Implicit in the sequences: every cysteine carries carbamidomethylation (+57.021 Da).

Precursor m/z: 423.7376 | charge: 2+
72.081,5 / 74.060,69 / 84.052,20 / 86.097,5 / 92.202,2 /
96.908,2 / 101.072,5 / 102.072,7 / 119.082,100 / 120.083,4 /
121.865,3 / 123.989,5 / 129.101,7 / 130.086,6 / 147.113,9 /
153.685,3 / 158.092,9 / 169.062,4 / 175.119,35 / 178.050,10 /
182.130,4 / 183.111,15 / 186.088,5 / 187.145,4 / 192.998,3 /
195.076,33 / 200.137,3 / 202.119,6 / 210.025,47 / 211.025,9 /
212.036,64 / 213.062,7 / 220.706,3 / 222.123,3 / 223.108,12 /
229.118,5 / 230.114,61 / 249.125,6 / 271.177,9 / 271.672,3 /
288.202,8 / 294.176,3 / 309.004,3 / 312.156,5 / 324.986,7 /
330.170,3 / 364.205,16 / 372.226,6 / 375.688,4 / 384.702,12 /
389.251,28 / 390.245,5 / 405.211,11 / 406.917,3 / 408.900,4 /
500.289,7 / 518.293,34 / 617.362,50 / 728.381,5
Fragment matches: {"Imm-V": 72.081, "a1": 74.060, "Imm-L/I": 86.097, "Imm-Q": 101.072, "y1-NH3": 158.092, "y1": 175.119, "a2": 202.119, "internal VE": 229.118, "b2": 230.114, "y2-NH3": 271.177, "y2": 288.202, "b3-NH3": 312.156, "y6-H2O++": 364.205, "y3-NH3": 372.226, "y3": 389.251, "y4": 518.293, "y5": 617.362}
ID: TQVETLR, high
Mods: none; Error: -0.0 ppm; Share of listed intensity explained: 43%; Bond coverage: 5 of 6; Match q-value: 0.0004; From protein: ATP synthase subunit alpha (atpA, Q97PT4); Location: 207-213; Organism: Streptococcus pneumoniae; Measured neutral mass: 845.461 Da; Order not fixed by the main ion series: T1-Q2

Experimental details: Source species: Streptococcus pneumoniae TIGR4. Sample conditions: strain: TIGR4; material: purified 70S ribosome; extract: in-gel trypsin digest, three gel slices. For digestion, trypsin was used. Acquisition instrument: Q Exactive HF.